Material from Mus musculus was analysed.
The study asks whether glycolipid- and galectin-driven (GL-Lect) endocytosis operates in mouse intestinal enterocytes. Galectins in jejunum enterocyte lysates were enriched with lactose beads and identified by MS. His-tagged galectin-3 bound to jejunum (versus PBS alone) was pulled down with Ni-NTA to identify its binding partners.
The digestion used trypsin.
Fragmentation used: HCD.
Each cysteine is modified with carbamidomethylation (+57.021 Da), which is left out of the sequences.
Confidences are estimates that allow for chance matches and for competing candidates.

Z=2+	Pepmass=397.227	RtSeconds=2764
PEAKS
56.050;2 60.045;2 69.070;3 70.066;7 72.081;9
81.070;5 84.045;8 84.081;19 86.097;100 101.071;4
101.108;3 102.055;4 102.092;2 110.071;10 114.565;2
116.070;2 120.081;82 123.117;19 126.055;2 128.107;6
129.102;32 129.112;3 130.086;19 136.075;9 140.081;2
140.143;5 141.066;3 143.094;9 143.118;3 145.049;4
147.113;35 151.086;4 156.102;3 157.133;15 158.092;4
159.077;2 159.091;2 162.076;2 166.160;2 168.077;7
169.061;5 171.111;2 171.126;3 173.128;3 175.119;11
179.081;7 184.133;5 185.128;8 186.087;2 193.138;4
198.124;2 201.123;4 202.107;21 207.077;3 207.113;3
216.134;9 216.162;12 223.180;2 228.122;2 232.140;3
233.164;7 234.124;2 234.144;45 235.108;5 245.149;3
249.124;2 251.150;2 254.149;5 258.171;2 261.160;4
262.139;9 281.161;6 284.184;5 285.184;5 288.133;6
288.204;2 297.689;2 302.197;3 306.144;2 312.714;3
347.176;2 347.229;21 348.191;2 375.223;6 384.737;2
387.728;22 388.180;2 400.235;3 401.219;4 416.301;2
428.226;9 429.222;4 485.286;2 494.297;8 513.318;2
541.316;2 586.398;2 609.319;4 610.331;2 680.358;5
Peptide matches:
  IASFLDK	fairly high
Chemical formula: C37H60N8O11; Explained intensity: 45%; Backbone bonds with an ion: 5 of 6; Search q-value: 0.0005; Precursor neutral mass: 792.439 Da; Order not shown by the fragments: S3-F4
Explained peaks: 60.045 immonium S | 84.081 immonium K-NH3 | 86.097 immonium L/I | 101.108 immonium K | 120.081 immonium F | 129.102 y1-H2O | 130.086 y1-NH3 | 147.113 y1 | 157.133 a2 | 185.128 b2 | 254.149 b3-H2O | 262.139 y2 | 288.133 internal-ASF-H2O | 306.144 internal-ASF | 348.191 internal-SFL | 375.223 y3 | 401.219 b4-H2O | 609.319 y5 | 680.358 y6